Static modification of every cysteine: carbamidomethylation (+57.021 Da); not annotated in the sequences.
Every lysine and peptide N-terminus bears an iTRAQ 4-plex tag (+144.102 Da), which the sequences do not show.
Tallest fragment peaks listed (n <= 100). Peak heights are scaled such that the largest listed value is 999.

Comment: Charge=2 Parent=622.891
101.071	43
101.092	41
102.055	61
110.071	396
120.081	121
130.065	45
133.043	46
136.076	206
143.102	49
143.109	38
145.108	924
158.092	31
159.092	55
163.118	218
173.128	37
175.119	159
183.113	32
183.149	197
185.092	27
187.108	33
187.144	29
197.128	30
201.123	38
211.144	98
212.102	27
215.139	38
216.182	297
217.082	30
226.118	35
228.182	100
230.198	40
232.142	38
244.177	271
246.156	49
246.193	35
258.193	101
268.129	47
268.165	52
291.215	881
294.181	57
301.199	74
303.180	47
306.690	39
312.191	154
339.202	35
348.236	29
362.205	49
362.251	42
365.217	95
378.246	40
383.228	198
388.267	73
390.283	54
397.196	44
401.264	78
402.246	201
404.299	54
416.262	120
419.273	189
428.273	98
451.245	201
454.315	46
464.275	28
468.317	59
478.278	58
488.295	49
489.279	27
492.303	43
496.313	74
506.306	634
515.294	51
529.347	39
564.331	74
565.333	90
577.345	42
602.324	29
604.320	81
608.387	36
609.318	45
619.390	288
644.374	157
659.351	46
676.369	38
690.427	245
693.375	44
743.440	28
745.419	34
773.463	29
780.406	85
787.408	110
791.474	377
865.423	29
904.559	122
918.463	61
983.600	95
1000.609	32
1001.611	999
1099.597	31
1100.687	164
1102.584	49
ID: VPLTALSQK [confident]
Molecular formula: C51[13C]6H101N13[15N]2O15 | Theoretical neutral mass: 1243.7744 Da | Observed mass: 1243.767 Da | Residues the ladder does not order: none
Marked peaks: {"Q immonium": 101.07, "intact tag": 145.11, "int. LS-CO": 173.13, "int. LS-H2O": 183.11, "int. PL-CO": 183.15, "int. LT-CO": 187.14, "int. LT-H2O": 197.13, "int. LS": 201.12, "int. PL": 211.14, "int. LT": 215.14, "a1": 216.18, "b1": 244.18, "y1": 291.22, "int. PLT-H2O": 294.18, "int. PLT": 312.19, "int. PLTA": 383.23, "y2-H2O": 401.26, "y2-NH3": 402.25, "y2": 419.27, "b3": 454.32, "y3-H2O": 488.30, "y3-NH3": 489.28, "y8-H2O++": 492.30, "int. PLTAL": 496.31, "y3": 506.31, "b5-H2O": 608.39, "y4": 619.39, "y5": 690.43, "y6-H2O": 773.46, "y6": 791.47, "y7": 904.56, "y8-H2O": 983.60, "y8": 1001.61}

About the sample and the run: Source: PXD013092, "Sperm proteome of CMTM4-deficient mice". The sample was sourced from Mus musculus. Sample conditions: material: sperm; itraq mix: Cmtm4 knockout and wild type. Protein digestion was performed with trypsin. Mass spectrometer used: Q Exactive.